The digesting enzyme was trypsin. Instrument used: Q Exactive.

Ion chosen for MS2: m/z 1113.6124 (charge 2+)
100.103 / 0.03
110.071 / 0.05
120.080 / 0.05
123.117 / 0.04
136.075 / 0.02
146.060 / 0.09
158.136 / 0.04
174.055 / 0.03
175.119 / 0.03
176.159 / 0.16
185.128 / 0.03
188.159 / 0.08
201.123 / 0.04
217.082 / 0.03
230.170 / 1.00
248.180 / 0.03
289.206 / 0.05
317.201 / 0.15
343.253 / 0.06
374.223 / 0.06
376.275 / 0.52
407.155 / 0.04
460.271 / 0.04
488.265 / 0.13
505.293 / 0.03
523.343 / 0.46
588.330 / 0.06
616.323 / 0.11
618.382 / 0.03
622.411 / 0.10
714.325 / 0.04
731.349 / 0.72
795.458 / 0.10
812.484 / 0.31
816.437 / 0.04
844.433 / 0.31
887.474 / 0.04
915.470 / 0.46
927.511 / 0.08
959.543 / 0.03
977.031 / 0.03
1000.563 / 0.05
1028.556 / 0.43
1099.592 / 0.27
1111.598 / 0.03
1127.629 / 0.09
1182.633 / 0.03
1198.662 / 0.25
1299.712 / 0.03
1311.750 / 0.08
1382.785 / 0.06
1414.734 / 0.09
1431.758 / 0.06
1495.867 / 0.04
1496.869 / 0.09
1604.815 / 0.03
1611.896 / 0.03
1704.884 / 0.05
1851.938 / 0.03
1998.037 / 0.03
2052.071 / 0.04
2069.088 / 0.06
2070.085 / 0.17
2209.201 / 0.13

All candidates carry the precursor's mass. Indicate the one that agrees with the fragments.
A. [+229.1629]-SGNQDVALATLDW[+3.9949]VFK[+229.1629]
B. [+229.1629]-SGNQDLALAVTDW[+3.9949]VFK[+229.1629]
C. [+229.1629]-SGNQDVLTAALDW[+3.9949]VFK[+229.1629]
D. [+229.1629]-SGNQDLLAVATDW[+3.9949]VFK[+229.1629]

Selected: B, [+229.1629]-SGNQDLALAVTDW[+3.9949]VFK[+229.1629]. Matches (b and y ions) = 14 for A, 22 for B, 14 for C and 20 for D.

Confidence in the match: fairly high, 90%
Peak annotations: 120.080 is Imm-F; 185.128 is internal-LA; 201.123 is internal-VT; 217.082 is internal-TD; 230.170 is cleaved tag; 289.206 is a1; 317.201 is b1; 374.223 is b2; 376.275 is y1; 407.155 is internal-TDW[+3.9949]; 460.271 is a3; 488.265 is b3; 523.343 is y2; 588.330 is a4; 616.323 is b4; 622.411 is y3; 714.325 is b5-NH3; 731.349 is b5; 795.458 is y4-NH3; 812.484 is y4; 816.437 is a6; 844.433 is b6; 887.474 is a7; 915.470 is b7; 927.511 is y5; 1000.563 is a8; 1028.556 is b8; 1099.592 is b9; 1127.629 is y7; 1198.662 is b10; 1299.712 is b11; 1311.750 is y9; 1382.785 is y10; 1414.734 is b12; 1495.867 is y11; 1604.815 is b13